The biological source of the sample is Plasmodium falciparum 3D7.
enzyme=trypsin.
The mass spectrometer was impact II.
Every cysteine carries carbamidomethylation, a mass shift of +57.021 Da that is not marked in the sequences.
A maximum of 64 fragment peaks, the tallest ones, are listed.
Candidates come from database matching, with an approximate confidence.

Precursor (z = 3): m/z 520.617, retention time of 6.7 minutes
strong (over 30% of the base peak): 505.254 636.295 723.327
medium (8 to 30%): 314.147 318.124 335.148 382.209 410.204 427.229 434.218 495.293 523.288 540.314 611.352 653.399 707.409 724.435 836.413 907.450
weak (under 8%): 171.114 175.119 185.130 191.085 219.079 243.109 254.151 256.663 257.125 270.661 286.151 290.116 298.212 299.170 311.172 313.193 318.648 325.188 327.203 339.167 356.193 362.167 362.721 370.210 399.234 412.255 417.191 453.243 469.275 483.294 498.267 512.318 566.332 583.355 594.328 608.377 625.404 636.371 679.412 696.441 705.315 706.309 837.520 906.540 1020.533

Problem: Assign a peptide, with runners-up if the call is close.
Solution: LGANAILAISMAVCR
Match confidence: 0.99
Also possible: nothing close

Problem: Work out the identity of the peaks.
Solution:
175.119  y1
335.148  y2
434.218  y3
505.254  y4
636.295  y5
318.648  y5(2+)
723.327  y6
362.167  y6(2+)
836.413  y7
907.450  y8
1020.533  y9
171.114  b2
356.193  b4
427.229  b5
540.314  b6
653.399  b7
724.435  b8
837.520  b9
318.124  y2-NH3
417.191  y3-NH3
705.315  y6-H2O
339.167  b4-NH3
410.204  b5-NH3
523.288  b6-NH3
636.371  b7-NH3
707.409  b8-NH3
906.540  b10-H2O
399.234  a5
512.318  a6
625.404  a7
696.441  a8
185.130  AI internal
191.085  SM-CO internal
219.079  SM internal
243.109  GAN internal
257.125  ANA internal
290.116  SMA internal
298.212  AIL internal
299.170  NAI internal
314.147  GANA internal
370.210  ANAI internal
412.255  NAIL internal

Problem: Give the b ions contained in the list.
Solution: b2, b4, b5, b6, b7, b8 and b9.

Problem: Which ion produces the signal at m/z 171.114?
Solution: m/z 171.114 = b2; the first 2 residues (LG), charge 1+.